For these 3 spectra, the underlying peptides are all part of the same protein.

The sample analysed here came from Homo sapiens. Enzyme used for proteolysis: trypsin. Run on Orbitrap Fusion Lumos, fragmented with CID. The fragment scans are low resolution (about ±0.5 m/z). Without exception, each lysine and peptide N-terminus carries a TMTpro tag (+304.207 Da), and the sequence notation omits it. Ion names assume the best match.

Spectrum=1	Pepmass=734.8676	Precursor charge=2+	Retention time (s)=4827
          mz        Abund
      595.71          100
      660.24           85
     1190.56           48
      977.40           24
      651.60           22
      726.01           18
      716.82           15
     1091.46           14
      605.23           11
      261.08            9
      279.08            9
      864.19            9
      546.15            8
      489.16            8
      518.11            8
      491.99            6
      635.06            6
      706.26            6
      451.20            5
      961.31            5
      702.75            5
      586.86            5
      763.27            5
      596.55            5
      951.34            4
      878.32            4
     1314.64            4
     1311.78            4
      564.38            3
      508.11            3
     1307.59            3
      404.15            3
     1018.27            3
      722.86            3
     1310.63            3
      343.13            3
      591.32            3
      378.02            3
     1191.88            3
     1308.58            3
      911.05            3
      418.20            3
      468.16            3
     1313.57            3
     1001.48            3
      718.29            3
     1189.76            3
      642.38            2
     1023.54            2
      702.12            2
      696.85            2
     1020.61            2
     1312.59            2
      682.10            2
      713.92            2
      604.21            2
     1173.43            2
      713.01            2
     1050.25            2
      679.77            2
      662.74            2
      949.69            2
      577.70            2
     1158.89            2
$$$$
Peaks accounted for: 279.08 [y2], 378.02 [y3], 491.99 [y4], 591.32 [y5], 864.19 [y8], 951.34 [y9], 518.11 [b2], 605.23 [b3], 878.32 [b6], 977.40 [b7], 1091.46 [b8], 1190.56 [b9], 261.08 [y2-H2O], 1173.43 [b9-NH3], 726.01 [precursor-H2O++]
Peptide matches:
  NVSTGDVNVEM (99%)

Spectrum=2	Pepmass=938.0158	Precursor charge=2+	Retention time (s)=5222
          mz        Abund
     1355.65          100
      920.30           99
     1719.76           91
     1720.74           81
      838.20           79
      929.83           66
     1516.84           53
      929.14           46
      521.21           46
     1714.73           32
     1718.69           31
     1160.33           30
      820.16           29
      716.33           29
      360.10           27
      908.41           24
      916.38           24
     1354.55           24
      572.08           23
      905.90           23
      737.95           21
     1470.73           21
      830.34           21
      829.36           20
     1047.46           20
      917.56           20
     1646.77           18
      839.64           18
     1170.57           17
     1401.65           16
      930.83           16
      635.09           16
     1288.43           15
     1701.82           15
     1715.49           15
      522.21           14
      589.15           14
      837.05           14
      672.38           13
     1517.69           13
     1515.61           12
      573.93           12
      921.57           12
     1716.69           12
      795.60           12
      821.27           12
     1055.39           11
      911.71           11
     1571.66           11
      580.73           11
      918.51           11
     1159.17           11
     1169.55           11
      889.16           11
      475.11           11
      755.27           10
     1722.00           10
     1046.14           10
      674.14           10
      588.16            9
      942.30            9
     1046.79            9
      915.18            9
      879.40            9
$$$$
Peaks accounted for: 360.10 [y3], 475.11 [y4], 588.16 [y5], 716.33 [y6], 829.36 [y7], 1055.39 [y9], 1169.55 [y10], 1354.55 [y12], 521.21 [b2], 1515.61 [b11], 916.38 [b6-NH3], 929.14 [precursor-H2O++], 929.83 [precursor-NH3++], 522.21 [b2 iso1]
Peptide matches:
  TDNANILLQIDNAR (99%)

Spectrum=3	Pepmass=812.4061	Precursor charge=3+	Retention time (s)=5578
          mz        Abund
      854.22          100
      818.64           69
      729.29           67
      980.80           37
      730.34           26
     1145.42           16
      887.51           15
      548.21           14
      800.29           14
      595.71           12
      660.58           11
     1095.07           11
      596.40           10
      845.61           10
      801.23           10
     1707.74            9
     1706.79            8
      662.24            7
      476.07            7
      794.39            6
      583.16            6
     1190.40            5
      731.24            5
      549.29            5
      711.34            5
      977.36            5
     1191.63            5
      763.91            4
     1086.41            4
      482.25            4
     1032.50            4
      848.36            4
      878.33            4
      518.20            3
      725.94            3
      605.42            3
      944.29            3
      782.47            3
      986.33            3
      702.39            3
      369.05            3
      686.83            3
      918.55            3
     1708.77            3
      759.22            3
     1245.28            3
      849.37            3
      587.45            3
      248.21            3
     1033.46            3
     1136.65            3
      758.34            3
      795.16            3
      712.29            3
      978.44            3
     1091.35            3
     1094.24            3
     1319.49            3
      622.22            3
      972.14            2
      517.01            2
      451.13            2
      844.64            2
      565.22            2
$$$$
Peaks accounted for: 248.21 [y2], 476.07 [y4], 729.29 [y7], 800.29 [y8], 1245.28 [y12], 518.20 [b2], 605.42 [b3], 878.33 [b6], 977.36 [b7], 1091.35 [b8], 1190.40 [b9], 595.71 [b9++], 1319.49 [b10], 660.58 [b10++], 725.94 [b11++], 818.64 [b13++], 1706.79 [b14], 854.22 [b14++], 980.80 [b17++], 1145.42 [b20++], 711.34 [y7-H2O], 730.34 [y7 iso1], 978.44 [b7 iso1], 1707.74 [b14 iso1]
Peptide matches:
  NVSTGDVNVEMNAAPGVDLTQ (99%)

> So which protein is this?
Keratin, type I cytoskeletal 10 (KRT10, P13645).

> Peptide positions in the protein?
TDNANILLQIDNAR (215-228), NVSTGDVNVEM (296-306), NVSTGDVNVEMNAAPGVDLTQ (296-316).

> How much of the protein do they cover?
In residues: 35 of 584, or 6%.